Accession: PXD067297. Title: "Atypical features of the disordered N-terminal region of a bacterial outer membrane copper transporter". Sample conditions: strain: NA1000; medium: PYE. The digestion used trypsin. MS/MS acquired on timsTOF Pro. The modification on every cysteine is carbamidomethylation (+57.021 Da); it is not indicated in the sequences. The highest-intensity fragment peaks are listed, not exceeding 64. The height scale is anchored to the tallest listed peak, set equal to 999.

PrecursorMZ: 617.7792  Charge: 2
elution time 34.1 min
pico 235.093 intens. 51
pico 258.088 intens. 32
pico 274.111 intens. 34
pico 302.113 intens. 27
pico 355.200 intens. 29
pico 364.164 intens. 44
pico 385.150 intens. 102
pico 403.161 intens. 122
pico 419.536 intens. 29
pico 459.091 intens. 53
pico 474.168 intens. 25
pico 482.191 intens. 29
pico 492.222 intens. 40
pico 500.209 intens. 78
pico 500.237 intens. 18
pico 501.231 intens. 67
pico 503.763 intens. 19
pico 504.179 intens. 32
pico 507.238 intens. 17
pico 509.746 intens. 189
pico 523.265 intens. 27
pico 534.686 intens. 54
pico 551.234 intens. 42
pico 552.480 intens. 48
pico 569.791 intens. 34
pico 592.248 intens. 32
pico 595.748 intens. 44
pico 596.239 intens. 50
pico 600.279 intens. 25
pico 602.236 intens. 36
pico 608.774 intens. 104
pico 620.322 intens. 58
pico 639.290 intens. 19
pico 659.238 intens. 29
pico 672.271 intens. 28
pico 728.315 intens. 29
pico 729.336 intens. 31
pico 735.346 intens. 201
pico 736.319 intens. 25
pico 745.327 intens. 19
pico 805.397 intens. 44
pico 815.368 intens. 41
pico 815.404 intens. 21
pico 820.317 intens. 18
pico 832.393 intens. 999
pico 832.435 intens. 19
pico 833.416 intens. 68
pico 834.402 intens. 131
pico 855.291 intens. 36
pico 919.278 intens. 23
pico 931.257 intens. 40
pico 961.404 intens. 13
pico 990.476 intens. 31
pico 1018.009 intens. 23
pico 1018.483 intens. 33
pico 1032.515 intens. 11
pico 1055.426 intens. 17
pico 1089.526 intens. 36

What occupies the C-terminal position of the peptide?
It is arginine (R).

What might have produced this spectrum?
TDWPDLTCAR
Confidence: 99%

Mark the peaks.
302.113: int DW, 385.150: b3-H2O, 403.161: b3, 500.209: b4, 501.231: y8-NH3++, 507.238: y4, 509.746: y8++, 608.774: p-H2O++, 620.322: y5, 728.315: b6, 735.346: y6, 815.368: y7-NH3, 832.393: y7, 1018.483: y8